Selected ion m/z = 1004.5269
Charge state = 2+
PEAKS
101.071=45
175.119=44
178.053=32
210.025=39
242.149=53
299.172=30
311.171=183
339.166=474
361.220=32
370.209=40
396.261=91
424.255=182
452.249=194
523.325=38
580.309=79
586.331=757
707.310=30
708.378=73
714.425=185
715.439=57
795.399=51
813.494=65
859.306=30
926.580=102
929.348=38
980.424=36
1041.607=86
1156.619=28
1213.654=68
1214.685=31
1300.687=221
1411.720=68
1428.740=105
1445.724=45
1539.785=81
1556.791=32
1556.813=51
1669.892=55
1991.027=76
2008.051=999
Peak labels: 2008.051 prec+, 586.331 y6+, 339.166 b3-NH3+, 452.249 b4-NH3+, 1539.785 y15+, 580.309 b5-NH3+, 1411.720 y14+, 101.071 a1+, 175.119 y1+, 370.209 internal-QLQ, 361.220 y3+
Leading candidate: QVQLQQPGAELVMPGASVR (prob. 70%); or anything else (prob. 30%)

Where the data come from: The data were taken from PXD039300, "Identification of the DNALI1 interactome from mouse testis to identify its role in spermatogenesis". Source organism: Mus musculus. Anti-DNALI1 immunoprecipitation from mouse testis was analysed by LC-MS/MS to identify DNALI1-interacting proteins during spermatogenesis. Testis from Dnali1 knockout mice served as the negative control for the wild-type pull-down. Sample details: material: testis; genotype: Dnali1 knockout; treatment: anti-DNALI1 immunoprecipitation; extract: anti-DNALI1 immunoprecipitate; method: Orbitrap Fusion HCD DDA. Cleavage enzyme: trypsin. These are deconvoluted peaks, so an ion of higher charge, the precursor included, can appear at its 1+ m/z.